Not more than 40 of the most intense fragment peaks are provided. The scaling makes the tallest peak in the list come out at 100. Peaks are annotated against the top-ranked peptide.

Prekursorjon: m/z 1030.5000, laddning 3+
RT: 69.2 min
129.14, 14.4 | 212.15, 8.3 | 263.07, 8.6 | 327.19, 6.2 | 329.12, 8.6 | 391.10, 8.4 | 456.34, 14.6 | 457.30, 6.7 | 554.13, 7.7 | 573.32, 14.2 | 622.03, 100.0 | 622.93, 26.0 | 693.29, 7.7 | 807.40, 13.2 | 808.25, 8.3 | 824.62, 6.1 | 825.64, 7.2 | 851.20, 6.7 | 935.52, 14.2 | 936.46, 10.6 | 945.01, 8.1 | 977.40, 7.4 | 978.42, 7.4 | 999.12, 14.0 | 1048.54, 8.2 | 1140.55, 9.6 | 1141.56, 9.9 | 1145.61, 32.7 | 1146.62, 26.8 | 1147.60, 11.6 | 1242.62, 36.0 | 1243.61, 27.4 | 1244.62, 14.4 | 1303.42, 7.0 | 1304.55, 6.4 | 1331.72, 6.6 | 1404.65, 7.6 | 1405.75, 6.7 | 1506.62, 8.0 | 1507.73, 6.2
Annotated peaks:
y5 693.29
y6 +N 807.40
y7 +Q 935.52
y8 +L 1048.54
y9 +P 1145.61
y9++ 573.32
y10 +P 1242.62
y10++ 622.03
y23++ 1331.72
y26+++ +GDV 978.42
b4 329.12
a2 129.14
y6 M+1 808.25
y7 M+1 936.46
y9 M+1 1146.62
y10 M+1 1243.61
Sequence: VGGDVNCLTDPNFKGICNPPLQNNLQYR
Confidence in the match: probable, 90%
Elemental formula: C133H209N39O42S2
Monoisotopic mass: 3088.4859 Da
Error: -2.5 ppm
Intensity explained: 60%
Cleavages seen: 9 of 27

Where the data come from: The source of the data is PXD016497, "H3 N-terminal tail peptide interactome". organism=Xenopus laevis. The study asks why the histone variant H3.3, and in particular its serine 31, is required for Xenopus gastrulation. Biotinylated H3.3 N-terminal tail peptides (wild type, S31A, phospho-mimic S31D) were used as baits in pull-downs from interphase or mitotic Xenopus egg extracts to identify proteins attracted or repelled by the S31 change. Sample details: material: egg extract; extract: biotinylated H3.3 N-terminal tail peptide pull-down, streptavidin beads. The digest was prepared with trypsin. Instrument = Orbitrap Fusion; fragmentation = HCD. Fragment tolerance: 0.5 m/z.